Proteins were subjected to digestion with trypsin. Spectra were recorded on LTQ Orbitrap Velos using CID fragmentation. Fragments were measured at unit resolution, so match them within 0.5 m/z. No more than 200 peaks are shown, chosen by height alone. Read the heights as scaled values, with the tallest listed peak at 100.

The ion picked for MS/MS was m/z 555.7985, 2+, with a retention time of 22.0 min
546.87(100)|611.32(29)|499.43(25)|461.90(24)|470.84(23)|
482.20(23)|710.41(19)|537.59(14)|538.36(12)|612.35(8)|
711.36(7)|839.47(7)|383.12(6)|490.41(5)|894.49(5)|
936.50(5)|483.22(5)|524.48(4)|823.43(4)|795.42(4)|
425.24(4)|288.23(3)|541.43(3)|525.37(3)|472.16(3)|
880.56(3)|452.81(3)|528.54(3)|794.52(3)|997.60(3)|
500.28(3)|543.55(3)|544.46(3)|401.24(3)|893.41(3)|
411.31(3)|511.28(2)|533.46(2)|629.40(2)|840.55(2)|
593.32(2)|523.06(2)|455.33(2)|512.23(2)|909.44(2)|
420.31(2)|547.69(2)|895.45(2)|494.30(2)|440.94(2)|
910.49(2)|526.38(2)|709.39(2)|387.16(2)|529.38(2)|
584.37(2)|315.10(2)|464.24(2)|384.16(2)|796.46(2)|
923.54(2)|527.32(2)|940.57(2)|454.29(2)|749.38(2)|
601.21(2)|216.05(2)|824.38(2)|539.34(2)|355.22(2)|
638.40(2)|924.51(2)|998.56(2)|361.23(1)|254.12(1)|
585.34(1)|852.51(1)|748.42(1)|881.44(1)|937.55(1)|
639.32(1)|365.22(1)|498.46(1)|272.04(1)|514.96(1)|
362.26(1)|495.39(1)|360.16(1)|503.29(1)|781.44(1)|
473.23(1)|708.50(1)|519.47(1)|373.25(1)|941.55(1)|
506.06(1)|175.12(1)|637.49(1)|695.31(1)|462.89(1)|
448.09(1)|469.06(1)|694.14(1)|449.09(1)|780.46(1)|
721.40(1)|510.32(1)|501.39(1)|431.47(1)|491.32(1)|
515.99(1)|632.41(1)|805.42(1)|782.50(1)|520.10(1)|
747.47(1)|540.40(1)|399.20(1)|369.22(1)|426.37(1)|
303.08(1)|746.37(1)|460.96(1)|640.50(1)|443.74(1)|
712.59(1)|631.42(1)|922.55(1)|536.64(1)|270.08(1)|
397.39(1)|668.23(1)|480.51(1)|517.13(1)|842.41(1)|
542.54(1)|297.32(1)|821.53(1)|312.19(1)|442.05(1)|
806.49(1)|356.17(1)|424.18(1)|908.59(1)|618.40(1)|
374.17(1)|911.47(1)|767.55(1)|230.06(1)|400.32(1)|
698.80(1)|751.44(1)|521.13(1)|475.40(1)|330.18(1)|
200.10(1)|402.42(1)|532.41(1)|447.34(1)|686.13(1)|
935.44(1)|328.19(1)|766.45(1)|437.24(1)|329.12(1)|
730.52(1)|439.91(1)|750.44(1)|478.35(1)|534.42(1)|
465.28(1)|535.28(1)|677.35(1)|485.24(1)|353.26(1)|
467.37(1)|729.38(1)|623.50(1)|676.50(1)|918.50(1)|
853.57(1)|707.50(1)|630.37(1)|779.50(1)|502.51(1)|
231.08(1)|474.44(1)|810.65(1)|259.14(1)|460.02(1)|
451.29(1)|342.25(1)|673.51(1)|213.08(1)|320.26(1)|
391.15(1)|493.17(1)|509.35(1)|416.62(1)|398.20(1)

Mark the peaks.
288.23 → y2 +LR
425.24 → y3 +H
482.20 → y4 +G
611.32 → y5 +E
710.41 → y6 +V
839.47 → y7 +E
420.31 → y7²⁺
470.84 → y8²⁺ +T
997.60 → y9 +G
499.43 → y9²⁺
401.24 → b4
500.28 → b5 +V
629.40 → b6 +E
823.43 → b8 +GH
936.50 → b9 +L
593.32 → y5-H2O
461.90 → y8-H2O²⁺
383.12 → b4-H2O
795.42 → a8
546.87 → parent-H2O²⁺
384.16 → b4-H2O+i
402.42 → b4+i
426.37 → y3+i
483.22 → y4+i
501.39 → b5+i
612.35 → y5+i
630.37 → b6+i
711.36 → y6+i
824.38 → b8+i
840.55 → y7+i
937.55 → b9+i
998.56 → y9+i

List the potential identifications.
IGTEVEGHLR, 99%

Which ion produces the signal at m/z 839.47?
What appears at m/z 839.47 is y7, namely the last 7 residues (EVEGHLR), charge 1+.

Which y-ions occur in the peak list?
y2, y3, y4, y5, y6, y7, y8 and y9.

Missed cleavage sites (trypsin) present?
The peptide contains none.